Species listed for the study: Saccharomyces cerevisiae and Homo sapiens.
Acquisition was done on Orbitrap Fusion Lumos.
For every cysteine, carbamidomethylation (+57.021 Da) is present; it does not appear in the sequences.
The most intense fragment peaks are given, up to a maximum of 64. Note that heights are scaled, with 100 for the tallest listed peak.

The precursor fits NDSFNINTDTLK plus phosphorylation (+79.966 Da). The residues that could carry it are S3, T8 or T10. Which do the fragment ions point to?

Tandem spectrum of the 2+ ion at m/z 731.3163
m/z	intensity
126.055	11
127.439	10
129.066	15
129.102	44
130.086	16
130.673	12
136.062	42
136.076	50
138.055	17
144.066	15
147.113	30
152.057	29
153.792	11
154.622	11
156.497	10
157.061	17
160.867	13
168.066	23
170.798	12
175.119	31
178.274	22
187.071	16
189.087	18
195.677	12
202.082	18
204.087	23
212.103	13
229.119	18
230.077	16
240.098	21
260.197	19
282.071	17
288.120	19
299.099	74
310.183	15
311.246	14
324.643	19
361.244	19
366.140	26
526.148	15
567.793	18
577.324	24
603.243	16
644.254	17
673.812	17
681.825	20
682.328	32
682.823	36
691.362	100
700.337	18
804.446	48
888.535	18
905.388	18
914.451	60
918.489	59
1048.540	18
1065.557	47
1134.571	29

Ion evidence (y6 at 691.362, y7 at 804.446 and y8 at 918.489) fits S3, not T8. Agreement with y6 at 691.362, y7 at 804.446 and y8 at 918.489 is found for S3 but not for T10. The site is S3, that is, NDS(+79.97)FNINTDTLK.

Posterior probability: 99%
Marked peaks: y1 147.113, y2 260.197, y3 361.244, y5 577.324, y6 691.362, y7 804.446, y8 918.489, y9 1065.557, b2 230.077, y1-18 129.102, y1-17 130.086, y9-17 1048.540, y10-98 1134.571, y10-98(2+) 567.793, b3-98 299.099, a2 202.082, precursor-98(2+) 682.328, precursor-98(2+) isotope 682.823